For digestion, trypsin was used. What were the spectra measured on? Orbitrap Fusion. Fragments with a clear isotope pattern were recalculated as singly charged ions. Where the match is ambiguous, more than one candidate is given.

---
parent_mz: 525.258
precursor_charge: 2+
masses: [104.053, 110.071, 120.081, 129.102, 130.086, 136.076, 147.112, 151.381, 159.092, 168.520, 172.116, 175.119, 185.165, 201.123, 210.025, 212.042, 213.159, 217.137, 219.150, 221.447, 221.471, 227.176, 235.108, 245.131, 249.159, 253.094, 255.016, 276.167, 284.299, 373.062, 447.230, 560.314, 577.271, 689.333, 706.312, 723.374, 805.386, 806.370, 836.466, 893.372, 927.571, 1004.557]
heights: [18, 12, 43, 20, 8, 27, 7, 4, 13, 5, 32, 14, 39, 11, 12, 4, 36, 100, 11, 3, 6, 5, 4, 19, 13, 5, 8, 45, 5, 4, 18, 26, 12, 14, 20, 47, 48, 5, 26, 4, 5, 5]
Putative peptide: MIVEWDTR
Match confidence: firm
PTMs: none; Chemical formula: C46H72N12O14S; Calculated mass: 1048.5012 Da; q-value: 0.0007; Precursor neutral mass: 1048.501 Da
Peak annotations:
104.053  immonium M
159.092  immonium W
175.119  y1
217.137  a2
245.131  b2
276.167  y2
577.271  y4
706.312  y5
805.386  y6